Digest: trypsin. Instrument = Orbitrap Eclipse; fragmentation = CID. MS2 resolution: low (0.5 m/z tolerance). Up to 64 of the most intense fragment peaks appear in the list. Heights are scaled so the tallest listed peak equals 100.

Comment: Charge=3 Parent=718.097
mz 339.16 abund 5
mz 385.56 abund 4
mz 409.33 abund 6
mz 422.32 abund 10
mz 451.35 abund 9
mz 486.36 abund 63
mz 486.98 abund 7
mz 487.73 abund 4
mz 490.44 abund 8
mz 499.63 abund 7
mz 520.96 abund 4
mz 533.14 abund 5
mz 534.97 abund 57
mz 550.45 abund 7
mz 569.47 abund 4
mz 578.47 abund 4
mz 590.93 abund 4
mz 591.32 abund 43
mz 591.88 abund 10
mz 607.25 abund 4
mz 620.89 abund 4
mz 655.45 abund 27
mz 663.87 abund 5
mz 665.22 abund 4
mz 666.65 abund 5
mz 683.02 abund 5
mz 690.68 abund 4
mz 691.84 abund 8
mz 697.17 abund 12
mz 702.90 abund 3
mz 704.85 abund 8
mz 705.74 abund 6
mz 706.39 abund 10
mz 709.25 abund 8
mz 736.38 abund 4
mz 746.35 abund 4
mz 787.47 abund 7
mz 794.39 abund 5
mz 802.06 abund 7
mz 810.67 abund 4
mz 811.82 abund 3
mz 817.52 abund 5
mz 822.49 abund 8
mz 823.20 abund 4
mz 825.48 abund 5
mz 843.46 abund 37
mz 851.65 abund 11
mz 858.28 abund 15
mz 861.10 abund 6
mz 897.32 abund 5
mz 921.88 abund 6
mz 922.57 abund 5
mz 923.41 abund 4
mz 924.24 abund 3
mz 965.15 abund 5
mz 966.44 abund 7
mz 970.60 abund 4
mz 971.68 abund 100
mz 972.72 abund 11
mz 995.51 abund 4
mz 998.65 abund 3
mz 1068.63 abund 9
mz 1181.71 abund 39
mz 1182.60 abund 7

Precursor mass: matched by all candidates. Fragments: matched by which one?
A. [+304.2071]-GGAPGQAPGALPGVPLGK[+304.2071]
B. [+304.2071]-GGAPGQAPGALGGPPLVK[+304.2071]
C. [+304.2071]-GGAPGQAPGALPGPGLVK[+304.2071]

Choose C, [+304.2071]-GGAPGQAPGALPGPGLVK[+304.2071].

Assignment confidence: 0.99
Annotated peaks: 409.33 -> y(5)(2+); 422.32 -> b(7)(2+); 451.35 -> y(1); 486.36 -> y(7)(2+); 534.97 -> b(10)(2+); 550.45 -> y(2); 578.47 -> y(9)(2+); 591.32 -> b(11)(2+); 655.45 -> y(11)(2+); 802.06 -> b(16)(2+); 817.52 -> y(5); 825.48 -> b(7)-H2O; 843.46 -> b(7); 851.65 -> b(17)(2+); 922.57 -> b(8)-H2O; 971.68 -> y(7); 972.72 -> y(7) 13C; 1068.63 -> b(10); 1181.71 -> b(11); 1182.60 -> b(11) 13C